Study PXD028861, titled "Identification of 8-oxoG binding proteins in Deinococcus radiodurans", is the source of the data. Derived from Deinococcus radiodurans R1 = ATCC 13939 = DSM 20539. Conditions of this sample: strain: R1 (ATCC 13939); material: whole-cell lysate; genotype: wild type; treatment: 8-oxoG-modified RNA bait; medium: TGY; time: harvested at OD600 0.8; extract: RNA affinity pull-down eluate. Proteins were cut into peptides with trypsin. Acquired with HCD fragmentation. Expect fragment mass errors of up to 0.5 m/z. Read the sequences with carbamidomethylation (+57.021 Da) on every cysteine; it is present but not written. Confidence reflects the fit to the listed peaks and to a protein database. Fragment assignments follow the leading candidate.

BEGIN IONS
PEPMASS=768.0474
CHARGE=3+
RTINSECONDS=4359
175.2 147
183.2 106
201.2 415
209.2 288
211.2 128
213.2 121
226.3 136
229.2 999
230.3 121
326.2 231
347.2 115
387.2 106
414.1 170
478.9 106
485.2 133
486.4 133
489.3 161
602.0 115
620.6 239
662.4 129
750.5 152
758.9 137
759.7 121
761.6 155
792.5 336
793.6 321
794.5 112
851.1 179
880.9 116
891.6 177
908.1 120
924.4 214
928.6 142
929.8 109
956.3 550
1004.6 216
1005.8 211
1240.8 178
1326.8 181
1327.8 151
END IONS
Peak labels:
- y6, 620.6
- y8, 792.5
- y9, 891.6
- y10, 1004.6
- y12, 1240.8
- y16²⁺, 851.1
- y18²⁺, 956.3
- b2, 229.2
- b4, 489.3
- b2-H2O, 211.2
- a2, 201.2
Proposed sequence: VEYPIDPTM[Oxidation]HVLVGDGSEVTK
Confidence in the match: confident
Other possibilities: -
Elemental formula: C101H160N24O35S; Precursor mass error: +0.2 ppm; Matched intensity: 45%; Cleavages seen: 9 of 20; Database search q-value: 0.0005; Taxon: Deinococcus radiodurans